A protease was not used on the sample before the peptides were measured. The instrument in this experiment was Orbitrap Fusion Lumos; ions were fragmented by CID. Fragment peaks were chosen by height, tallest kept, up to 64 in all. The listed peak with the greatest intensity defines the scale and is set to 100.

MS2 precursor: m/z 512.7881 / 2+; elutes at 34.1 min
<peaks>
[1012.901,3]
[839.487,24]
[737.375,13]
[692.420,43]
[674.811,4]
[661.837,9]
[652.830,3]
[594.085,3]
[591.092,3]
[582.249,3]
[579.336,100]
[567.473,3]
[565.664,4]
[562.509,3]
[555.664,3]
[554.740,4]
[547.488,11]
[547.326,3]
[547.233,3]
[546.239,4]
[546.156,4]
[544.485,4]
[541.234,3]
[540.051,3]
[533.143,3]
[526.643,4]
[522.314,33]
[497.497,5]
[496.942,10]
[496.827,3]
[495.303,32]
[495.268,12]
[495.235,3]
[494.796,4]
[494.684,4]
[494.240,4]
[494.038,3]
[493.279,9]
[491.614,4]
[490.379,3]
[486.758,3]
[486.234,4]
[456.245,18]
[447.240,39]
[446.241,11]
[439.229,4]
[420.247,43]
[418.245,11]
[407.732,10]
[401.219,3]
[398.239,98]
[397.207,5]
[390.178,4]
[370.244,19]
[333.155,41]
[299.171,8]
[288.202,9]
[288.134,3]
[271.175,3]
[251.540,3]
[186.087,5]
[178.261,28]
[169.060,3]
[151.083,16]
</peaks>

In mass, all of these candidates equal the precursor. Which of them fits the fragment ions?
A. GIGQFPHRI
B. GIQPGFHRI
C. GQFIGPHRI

The answer is GQFIGPHRI, option C. Looking at matched b and y ions, we get 4 for A, 4 for B and 11 for C.

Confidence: firm
Fragment annotation: 169.060 is b2-NH3; 186.087 is b2; 271.175 is y2-NH3; 288.202 is y2; 333.155 is b3; 418.245 is a4; 420.247 is y7²⁺; 446.241 is b4; 447.240 is b8²⁺; 486.234 is b5-NH3; 522.314 is y4; 579.336 is y5; 692.420 is y6; 737.375 is b7; 839.487 is y7